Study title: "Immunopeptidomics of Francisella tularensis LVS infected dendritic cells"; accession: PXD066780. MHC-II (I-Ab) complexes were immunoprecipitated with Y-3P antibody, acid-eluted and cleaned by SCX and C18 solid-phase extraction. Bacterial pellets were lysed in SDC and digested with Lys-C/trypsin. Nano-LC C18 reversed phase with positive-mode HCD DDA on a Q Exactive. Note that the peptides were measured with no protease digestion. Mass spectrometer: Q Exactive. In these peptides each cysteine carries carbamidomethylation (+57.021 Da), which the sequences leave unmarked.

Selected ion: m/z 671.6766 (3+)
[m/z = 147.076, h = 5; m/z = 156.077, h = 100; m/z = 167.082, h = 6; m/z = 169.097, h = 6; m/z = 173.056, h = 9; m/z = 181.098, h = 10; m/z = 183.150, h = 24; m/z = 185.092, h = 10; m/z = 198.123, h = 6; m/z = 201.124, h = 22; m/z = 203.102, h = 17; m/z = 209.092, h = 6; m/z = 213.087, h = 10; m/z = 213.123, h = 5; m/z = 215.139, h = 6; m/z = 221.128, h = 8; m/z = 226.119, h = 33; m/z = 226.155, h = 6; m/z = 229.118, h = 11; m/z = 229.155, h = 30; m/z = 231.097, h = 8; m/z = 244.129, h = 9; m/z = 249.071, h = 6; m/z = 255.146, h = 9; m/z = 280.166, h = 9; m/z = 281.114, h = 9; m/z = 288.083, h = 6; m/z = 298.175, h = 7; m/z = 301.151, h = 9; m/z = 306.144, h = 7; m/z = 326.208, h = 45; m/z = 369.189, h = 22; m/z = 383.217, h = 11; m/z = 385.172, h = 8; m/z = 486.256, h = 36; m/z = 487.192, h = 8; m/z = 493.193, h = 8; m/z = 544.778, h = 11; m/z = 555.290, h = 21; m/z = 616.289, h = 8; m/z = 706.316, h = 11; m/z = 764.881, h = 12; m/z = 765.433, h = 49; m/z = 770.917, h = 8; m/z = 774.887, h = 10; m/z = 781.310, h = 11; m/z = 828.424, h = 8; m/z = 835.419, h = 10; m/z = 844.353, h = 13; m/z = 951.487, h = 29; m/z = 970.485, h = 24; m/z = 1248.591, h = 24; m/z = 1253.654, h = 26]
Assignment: LDKEIYYHGEPISVNVH (prob. 0.99)
Modifications: none | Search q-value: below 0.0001 | Precursor neutral mass: 2012.008 Da | Stretches of unproven order: L1-D2, K3-E4, I5-Y7, G9-E10, P11-I12, S13-V14
Matched peaks:
[m/z = 147.076, h = 5, ann = unknown; m/z = 156.077, h = 100, ann = y1; m/z = 167.082, h = 6, ann = unknown; m/z = 169.097, h = 6, ann = unknown; m/z = 173.056, h = 9, ann = unknown; m/z = 181.098, h = 10, ann = unknown; m/z = 183.150, h = 24, ann = unknown; m/z = 185.092, h = 10, ann = unknown; m/z = 198.123, h = 6, ann = unknown; m/z = 201.124, h = 22, ann = a2; m/z = 203.102, h = 17, ann = unknown; m/z = 209.092, h = 6, ann = unknown; m/z = 213.087, h = 10, ann = unknown; m/z = 213.123, h = 5, ann = unknown; m/z = 215.139, h = 6, ann = unknown; m/z = 221.128, h = 8, ann = unknown; m/z = 226.119, h = 33, ann = y4-NH3++; m/z = 226.155, h = 6, ann = unknown; m/z = 229.118, h = 11, ann = b2; m/z = 229.155, h = 30, ann = unknown; m/z = 231.097, h = 8, ann = unknown; m/z = 244.129, h = 9, ann = DK internal; m/z = 249.071, h = 6, ann = unknown; m/z = 255.146, h = 9, ann = y2; m/z = 280.166, h = 9, ann = PIS-H2O internal; m/z = 281.114, h = 9, ann = unknown; m/z = 288.083, h = 6, ann = unknown; m/z = 298.175, h = 7, ann = PIS internal; m/z = 301.151, h = 9, ann = SVN internal; m/z = 306.144, h = 7, ann = unknown; m/z = 326.208, h = 45, ann = unknown; m/z = 369.189, h = 22, ann = y3; m/z = 383.217, h = 11, ann = y7++; m/z = 385.172, h = 8, ann = unknown; m/z = 486.256, h = 36, ann = b4; m/z = 487.192, h = 8, ann = YHGE internal; m/z = 493.193, h = 8, ann = unknown; m/z = 544.778, h = 11, ann = y10++; m/z = 555.290, h = 21, ann = y5; m/z = 616.289, h = 8, ann = b10-NH3++; m/z = 706.316, h = 11, ann = unknown; m/z = 764.881, h = 12, ann = unknown; m/z = 765.433, h = 49, ann = y7; m/z = 770.917, h = 8, ann = unknown; m/z = 774.887, h = 10, ann = unknown; m/z = 781.310, h = 11, ann = unknown; m/z = 828.424, h = 8, ann = unknown; m/z = 835.419, h = 10, ann = unknown; m/z = 844.353, h = 13, ann = unknown; m/z = 951.487, h = 29, ann = y9; m/z = 970.485, h = 24, ann = unknown; m/z = 1248.591, h = 24, ann = b10; m/z = 1253.654, h = 26, ann = unknown]